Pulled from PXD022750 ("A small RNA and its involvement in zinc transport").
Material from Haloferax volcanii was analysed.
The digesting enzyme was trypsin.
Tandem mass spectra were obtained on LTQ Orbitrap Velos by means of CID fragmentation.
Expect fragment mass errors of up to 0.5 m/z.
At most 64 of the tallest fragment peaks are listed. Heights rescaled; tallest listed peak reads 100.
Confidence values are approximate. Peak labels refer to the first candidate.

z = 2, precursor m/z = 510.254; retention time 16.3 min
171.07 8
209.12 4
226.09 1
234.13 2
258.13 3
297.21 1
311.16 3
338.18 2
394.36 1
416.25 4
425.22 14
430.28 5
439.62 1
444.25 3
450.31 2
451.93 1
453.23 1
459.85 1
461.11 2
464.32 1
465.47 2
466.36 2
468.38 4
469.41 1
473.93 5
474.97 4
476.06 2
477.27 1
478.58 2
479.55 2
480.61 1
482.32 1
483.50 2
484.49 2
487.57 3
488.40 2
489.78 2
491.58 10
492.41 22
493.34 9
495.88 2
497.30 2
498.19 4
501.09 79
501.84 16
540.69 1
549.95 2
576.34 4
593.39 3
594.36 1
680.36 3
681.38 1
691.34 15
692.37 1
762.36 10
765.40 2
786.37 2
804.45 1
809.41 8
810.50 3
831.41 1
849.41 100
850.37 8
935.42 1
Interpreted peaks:
576.34,y5
691.34,y6
762.36,y7
849.41,y8
425.22,y8^2+
171.07,b2
258.13,b3
786.37,b8
311.16,b4-H2O
501.09,parent-H2O^2+
692.37,y6 13C
850.37,y8 13C
Rank 1: AVSADDNLSK
Est. probability: 99%
Modifications: none
Chemical formula: C41H70N12O18
Monoisotopic mass: 1018.4931 Da
Matched intensity: 60%
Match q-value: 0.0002
Precursor neutral mass: 1018.493 Da
Residues whose order the peaks leave open: A1-V2, D6-L8, S9-K10